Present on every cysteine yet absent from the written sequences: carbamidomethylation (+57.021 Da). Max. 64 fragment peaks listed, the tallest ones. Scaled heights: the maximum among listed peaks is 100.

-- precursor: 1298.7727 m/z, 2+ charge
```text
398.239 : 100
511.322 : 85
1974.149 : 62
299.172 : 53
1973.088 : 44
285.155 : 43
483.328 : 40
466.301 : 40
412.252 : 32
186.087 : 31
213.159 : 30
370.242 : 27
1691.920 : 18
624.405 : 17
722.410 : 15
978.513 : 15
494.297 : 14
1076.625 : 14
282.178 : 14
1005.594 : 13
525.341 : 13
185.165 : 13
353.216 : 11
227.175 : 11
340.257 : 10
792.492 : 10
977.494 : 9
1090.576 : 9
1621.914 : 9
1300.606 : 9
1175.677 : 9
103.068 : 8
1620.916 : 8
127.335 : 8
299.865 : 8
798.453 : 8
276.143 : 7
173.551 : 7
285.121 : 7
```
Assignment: IVGQIIPAIATTTAAVAGLLGLELYK, probability 90%
PTMs: none | Monoisotopic mass: 2595.5251 Da | Error: +2.2 ppm | Explained intensity: 62% | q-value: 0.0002 | Source protein: Ubiquitin-like modifier-activating enzyme 7 (UBA7, P41226) | Residues: 845-870 | Stretches of unproven order: I1-V2, G3-Q4, P7-A8, I9-A10, T11-V16, G18-L20, G21-K26
Peak annotations:
```text
398.239 : 100 [b(4)]
511.322 : 85 [b(5)]
1974.149 : 62 [?]
299.172 : 53 [int. GQI]
1973.088 : 44 [?]
285.155 : 43 [int. VGQ]
483.328 : 40 [a(5)]
466.301 : 40 [?]
412.252 : 32 [int. GQII]
186.087 : 31 [?]
213.159 : 30 [b(2)]
370.242 : 27 [a(4)]
1691.920 : 18 [?]
624.405 : 17 [b(6)]
722.410 : 15 [y(6)]
978.513 : 15 [?]
494.297 : 14 [b(5)-NH3]
1076.625 : 14 [y(10)]
282.178 : 14 [int. IPA]
1005.594 : 13 [y(9)]
525.341 : 13 [?]
185.165 : 13 [a(2)]
353.216 : 11 [int. PAIA]
227.175 : 11 [?]
340.257 : 10 [?]
792.492 : 10 [b(8)]
977.494 : 9 [?]
1090.576 : 9 [?]
1621.914 : 9 [y(16)+i]
1300.606 : 9 [?]
1175.677 : 9 [?]
103.068 : 8 [?]
1620.916 : 8 [y(16)]
127.335 : 8 [?]
299.865 : 8 [?]
798.453 : 8 [?]
276.143 : 7 [?]
173.551 : 7 [?]
285.121 : 7 [?]
```

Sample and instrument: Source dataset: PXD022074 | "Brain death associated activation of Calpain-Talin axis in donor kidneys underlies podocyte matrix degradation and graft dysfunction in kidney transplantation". Species of origin: Homo sapiens. Recorded for this sample: run type: fraction series; material: kidney cortex biopsy, pooled; fraction: gel slice 07. Proteolysis: trypsin. MS instrument: Q Exactive HF.